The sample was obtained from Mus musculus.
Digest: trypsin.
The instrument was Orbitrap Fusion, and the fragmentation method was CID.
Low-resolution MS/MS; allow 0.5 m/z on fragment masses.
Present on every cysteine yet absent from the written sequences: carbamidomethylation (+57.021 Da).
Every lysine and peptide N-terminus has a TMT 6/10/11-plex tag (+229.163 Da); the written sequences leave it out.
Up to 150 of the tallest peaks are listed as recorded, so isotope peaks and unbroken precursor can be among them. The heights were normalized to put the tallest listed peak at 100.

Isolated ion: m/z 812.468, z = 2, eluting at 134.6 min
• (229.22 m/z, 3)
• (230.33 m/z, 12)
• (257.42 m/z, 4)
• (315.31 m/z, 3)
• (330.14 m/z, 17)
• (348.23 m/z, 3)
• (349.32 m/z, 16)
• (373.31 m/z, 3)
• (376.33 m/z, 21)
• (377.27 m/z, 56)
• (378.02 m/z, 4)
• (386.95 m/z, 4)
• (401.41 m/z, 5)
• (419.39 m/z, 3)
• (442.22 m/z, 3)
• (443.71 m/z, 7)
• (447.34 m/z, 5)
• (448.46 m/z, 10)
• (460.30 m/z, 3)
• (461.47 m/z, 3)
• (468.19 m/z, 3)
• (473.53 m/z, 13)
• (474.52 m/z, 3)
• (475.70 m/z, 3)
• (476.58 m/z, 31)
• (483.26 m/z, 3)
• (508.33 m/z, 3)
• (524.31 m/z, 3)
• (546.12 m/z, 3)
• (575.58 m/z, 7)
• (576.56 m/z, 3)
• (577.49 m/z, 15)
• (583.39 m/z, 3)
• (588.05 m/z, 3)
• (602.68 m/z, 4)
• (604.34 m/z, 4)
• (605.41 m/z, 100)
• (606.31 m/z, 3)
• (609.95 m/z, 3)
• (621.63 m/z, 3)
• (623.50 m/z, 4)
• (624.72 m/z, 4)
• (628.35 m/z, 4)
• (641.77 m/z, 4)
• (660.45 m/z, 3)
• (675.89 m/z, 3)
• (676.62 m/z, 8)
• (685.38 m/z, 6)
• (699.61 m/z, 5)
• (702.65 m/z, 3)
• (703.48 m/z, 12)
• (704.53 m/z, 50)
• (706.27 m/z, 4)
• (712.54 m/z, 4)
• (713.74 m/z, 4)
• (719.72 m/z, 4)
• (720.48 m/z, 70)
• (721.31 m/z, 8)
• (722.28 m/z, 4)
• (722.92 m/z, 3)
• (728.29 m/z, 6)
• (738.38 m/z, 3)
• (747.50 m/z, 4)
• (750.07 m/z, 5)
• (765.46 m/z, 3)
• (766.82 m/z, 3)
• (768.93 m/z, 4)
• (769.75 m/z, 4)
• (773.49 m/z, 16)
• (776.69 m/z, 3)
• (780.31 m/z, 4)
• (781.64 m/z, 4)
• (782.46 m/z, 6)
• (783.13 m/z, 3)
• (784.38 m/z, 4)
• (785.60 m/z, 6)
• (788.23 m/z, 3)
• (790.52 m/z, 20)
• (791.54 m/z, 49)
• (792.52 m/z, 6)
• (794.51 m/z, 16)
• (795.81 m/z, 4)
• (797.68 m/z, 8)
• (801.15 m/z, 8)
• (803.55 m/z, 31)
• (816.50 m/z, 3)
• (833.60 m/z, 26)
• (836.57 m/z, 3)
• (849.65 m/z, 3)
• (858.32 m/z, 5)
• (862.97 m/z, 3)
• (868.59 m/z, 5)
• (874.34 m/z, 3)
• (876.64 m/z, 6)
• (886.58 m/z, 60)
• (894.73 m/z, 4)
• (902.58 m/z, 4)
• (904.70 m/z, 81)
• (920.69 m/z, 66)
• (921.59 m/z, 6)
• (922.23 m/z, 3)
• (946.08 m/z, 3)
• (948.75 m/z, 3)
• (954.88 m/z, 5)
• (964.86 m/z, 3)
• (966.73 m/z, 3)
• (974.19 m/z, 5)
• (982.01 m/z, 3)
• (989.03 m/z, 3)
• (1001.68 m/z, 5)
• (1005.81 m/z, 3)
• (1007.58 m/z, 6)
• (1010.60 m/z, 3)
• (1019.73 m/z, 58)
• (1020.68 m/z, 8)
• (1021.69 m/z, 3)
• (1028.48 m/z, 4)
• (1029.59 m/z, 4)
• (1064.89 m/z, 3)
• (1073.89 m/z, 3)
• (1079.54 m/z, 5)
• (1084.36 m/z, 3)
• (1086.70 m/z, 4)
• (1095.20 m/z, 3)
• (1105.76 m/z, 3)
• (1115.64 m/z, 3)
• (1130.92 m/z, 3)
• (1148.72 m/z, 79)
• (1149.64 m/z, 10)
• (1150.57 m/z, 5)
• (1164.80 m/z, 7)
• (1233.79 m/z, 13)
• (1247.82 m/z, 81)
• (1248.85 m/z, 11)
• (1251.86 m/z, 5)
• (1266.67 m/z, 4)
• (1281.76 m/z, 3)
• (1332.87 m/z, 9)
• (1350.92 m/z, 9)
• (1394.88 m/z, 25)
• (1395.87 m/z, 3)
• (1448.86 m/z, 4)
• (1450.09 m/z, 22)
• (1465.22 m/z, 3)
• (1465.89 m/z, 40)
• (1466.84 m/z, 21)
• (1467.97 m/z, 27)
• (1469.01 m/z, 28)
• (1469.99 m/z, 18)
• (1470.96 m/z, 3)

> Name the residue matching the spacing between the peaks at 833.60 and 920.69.
Peak-to-peak difference 87.09; matches serine (S), residue mass 87.03.

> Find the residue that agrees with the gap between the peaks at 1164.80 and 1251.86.
The observed gap, 87.06, agrees with the residue mass of serine (S), 87.03.

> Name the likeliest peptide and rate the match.
FVEVSLPYSVVR, probability 99%

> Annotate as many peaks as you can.
y3 (373.31), y4 (460.30), y5 (623.50), y6 (720.48), y7 (833.60), y8 (920.69), y9 (1019.73), y10 (1148.72), y11 (1247.82), b1 (377.27), b2 (476.58), b3 (605.41), b4 (704.53), b5 (791.54), b6 (904.70), b8 (1164.80), b9 (1251.86), b10 (1350.92), y6-NH3 (703.48), y8-H2O (902.58), b5-H2O (773.49), b6-H2O (886.58), b9-H2O (1233.79), b10-H2O (1332.87), a1 (349.32), a2 (448.46), a3 (577.49), a4 (676.62), prec-H2O^2+ (803.55), b3 isotope (606.31), y6 isotope (721.31), b5 isotope (792.52), y8 isotope (921.59), y9 isotope (1020.68), y10 isotope (1149.64), y11 isotope (1248.85)

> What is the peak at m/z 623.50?
The signal at m/z 623.50 is annotated y5: the last 5 residues (YSVVR), charge 1+.

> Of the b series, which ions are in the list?
b1, b2, b3, b4, b5, b6, b8, b9 and b10.

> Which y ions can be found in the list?
y3, y4, y5, y6, y7, y8, y9, y10 and y11.

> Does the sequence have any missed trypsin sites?
Zero.